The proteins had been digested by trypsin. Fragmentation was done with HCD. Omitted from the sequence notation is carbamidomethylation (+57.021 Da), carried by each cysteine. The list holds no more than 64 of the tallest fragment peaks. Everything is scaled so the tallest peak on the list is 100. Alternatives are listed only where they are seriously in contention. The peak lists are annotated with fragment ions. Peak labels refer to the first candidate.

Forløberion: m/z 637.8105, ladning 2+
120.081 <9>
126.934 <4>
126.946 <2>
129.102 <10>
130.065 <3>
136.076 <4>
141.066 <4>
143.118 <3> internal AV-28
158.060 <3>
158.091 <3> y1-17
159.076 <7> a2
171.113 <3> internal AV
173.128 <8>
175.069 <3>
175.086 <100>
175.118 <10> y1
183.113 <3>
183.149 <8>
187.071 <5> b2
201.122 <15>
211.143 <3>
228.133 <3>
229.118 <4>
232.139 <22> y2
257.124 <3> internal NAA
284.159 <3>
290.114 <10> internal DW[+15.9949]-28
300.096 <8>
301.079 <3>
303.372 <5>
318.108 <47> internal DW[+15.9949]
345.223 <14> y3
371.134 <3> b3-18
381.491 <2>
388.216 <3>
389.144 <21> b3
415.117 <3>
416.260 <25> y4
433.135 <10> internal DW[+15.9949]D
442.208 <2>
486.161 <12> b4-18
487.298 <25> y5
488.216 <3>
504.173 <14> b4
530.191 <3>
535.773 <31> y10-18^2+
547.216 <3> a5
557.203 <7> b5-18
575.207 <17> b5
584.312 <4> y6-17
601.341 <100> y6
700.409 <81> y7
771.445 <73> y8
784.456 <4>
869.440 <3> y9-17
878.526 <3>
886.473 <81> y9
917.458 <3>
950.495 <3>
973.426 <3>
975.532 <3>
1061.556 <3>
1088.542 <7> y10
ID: ADW[+15.9949]DAVNAAIGR
Estimated confidence: low
Competing matches: ADW[+15.9949]DAVNAALGR - low
Neutral mass: 1273.606 Da